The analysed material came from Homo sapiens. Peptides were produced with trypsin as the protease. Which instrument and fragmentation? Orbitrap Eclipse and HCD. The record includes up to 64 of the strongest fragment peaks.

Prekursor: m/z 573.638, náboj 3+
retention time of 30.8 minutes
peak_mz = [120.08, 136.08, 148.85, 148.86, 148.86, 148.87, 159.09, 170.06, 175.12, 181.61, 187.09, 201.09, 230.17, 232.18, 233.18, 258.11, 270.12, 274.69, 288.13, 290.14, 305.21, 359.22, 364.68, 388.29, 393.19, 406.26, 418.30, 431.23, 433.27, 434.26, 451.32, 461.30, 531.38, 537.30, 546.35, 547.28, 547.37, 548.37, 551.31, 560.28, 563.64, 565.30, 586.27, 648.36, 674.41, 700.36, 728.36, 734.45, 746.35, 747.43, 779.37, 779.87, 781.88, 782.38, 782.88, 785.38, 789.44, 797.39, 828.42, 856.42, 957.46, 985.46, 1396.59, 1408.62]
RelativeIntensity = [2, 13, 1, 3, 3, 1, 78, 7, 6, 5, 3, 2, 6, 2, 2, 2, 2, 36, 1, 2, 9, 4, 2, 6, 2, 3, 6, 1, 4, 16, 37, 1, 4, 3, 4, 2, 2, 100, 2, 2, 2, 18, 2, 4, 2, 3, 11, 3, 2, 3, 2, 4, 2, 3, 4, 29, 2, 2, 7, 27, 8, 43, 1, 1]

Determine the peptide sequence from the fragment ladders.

The precursor has m/z 573.638 and charge 3+, which gives a neutral mass of 1717.892 Da.

For the y series, read from the C-terminus and start from water plus a proton (19.018):
y1 451.32: +432.30 = K(+304.21)
y2 548.37: +97.05 = P
y3 734.45: +186.08 = W
From the last y ion up to MH+: 984.45 = a gap, left open

b ions read from the N-terminal end; the starting point is a proton (1.007):
b1 434.26: +433.25 = E with the terminal +304.21
b2 565.30: +131.04 = M
b3 728.36: +163.06 = Y
b4 785.38: +57.02 = G
b5 856.42: +71.04 = A
b6 985.46: +129.04 = E
Delta (MH+ - H2O - last b): 715.43 = a gap, left open

The matching sequence is (tmtpro)-EMYGAEWPK(tmtpro), which has a calculated mass of 1717.899 Da.

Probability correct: 0.99
Fragment matches: y(2) = 548.37; immonium W = 159.09; b(6) = 985.46; y(1) = 451.32; y(2)^2 = 274.69; b(4) = 785.38; b(5) = 856.42; b(2) = 565.30; b(1) = 434.26; immonium Y = 136.08; b(3) = 728.36; tag ion = 305.21; a(6) = 957.46; a(5) = 828.42; y(3)-NH3^2 = 359.22; y(3) = 734.45; a(1) = 406.26; a(3) = 700.36; a(2) = 537.30; int(GAE) = 258.11; int(AE) = 201.09; b(2)-H2O = 547.28